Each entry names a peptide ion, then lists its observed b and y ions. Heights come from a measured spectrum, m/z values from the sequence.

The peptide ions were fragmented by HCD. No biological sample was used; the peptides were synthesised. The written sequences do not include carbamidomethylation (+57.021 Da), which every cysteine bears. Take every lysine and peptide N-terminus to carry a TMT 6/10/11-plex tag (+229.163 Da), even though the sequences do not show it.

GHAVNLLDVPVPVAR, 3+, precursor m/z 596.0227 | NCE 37
MZ=175.12|INT=70 "y1",
MZ=212.63|INT=70 "b2++",
MZ=221.64|INT=20 "y4++",
MZ=246.16|INT=10 "y2",
MZ=248.15|INT=140 "b3++",
MZ=287.19|INT=10 "b1",
MZ=297.68|INT=150 "b4++",
MZ=319.70|INT=20 "y6++",
MZ=354.70|INT=999 "b5++",
MZ=411.25|INT=310 "b6++",
MZ=424.25|INT=170 "b2",
MZ=442.28|INT=210 "y4",
MZ=467.79|INT=20 "b7++",
MZ=495.29|INT=230 "b3",
MZ=525.30|INT=170 "b8++",
MZ=541.35|INT=30 "y5",
MZ=594.36|INT=170 "b4",
MZ=638.40|INT=669 "y6",
MZ=708.40|INT=180 "b5",
MZ=737.47|INT=220 "y7",
MZ=821.48|INT=40 "b6",
MZ=852.49|INT=250 "y8",
MZ=965.58|INT=80 "y9",
MZ=1049.59|INT=70 "b8",
MZ=1078.66|INT=10 "y10",
MZ=1192.70|INT=10 "y11"

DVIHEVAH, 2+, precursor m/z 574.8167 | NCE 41
MZ=156.08|INT=639 "y1",
MZ=227.11|INT=190 "y2",
MZ=326.18|INT=20 "y3",
MZ=345.20|INT=220 "b1",
MZ=347.71|INT=330 "b4++",
MZ=412.23|INT=210 "b5++",
MZ=444.27|INT=450 "b2",
MZ=455.22|INT=10 "y4",
MZ=461.76|INT=20 "b6++",
MZ=557.35|INT=999 "b3",
MZ=694.41|INT=270 "b4",
MZ=823.45|INT=280 "b5",
MZ=922.52|INT=60 "b6",
MZ=993.56|INT=20 "b7"

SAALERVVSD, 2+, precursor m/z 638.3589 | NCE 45
MZ=134.04|INT=80 "y1",
MZ=221.08|INT=220 "y2",
MZ=317.20|INT=260 "b1",
MZ=320.15|INT=20 "y3",
MZ=388.24|INT=340 "b2",
MZ=429.26|INT=380 "b6++",
MZ=459.28|INT=999 "b3",
MZ=478.79|INT=80 "b7++",
MZ=528.32|INT=20 "b8++",
MZ=571.84|INT=20 "b9++",
MZ=572.36|INT=779 "b4",
MZ=575.31|INT=190 "y5",
MZ=701.40|INT=340 "b5",
MZ=704.36|INT=50 "y6",
MZ=817.44|INT=30 "y7",
MZ=888.48|INT=70 "y8",
MZ=959.52|INT=90 "y9"

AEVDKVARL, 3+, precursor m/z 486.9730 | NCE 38
MZ=132.10|INT=34 "y1",
MZ=301.21|INT=138 "b1",
MZ=359.24|INT=69 "y3",
MZ=408.29|INT=551 "y5++",
MZ=430.25|INT=310 "b2",
MZ=465.80|INT=34 "y6++",
MZ=501.31|INT=999 "b5++",
MZ=515.33|INT=172 "y7++",
MZ=529.32|INT=103 "b3",
MZ=550.84|INT=517 "b6++",
MZ=579.86|INT=103 "y8++",
MZ=586.36|INT=551 "b7++",
MZ=644.35|INT=551 "b4"

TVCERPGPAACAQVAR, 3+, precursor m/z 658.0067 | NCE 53
MZ=173.12|INT=10 "y3++",
MZ=175.12|INT=999 "y1",
MZ=246.16|INT=170 "y2",
MZ=331.22|INT=739 "b1",
MZ=345.22|INT=100 "y3",
MZ=430.29|INT=460 "b2",
MZ=438.23|INT=80 "b5++",
MZ=473.28|INT=60 "y4",
MZ=486.76|INT=10 "b6++",
MZ=515.27|INT=190 "b7++",
MZ=544.32|INT=100 "y5",
MZ=563.80|INT=20 "b8++",
MZ=590.32|INT=210 "b3",
MZ=634.83|INT=70 "b10++",
MZ=704.35|INT=80 "y6",
MZ=714.85|INT=50 "b11++",
MZ=719.36|INT=110 "b4",
MZ=775.39|INT=90 "y7",
MZ=814.40|INT=10 "b13++",
MZ=846.43|INT=80 "y8",
MZ=875.46|INT=20 "b5",
MZ=943.48|INT=50 "y9",
MZ=1000.50|INT=50 "y10",
MZ=1097.55|INT=110 "y11"

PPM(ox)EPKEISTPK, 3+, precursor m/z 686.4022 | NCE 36
MZ=376.28|INT=166 "y1",
MZ=473.33|INT=916 "y2",
MZ=574.38|INT=166 "y3",
MZ=642.36|INT=166 "b7++",
MZ=661.41|INT=333 "y4",
MZ=679.43|INT=999 "y8++",
MZ=700.35|INT=83 "b4",
MZ=743.95|INT=166 "y9++",
MZ=774.49|INT=250 "y5",
MZ=865.99|INT=166 "y11++",
MZ=903.53|INT=166 "y6",
MZ=1357.85|INT=83 "y8"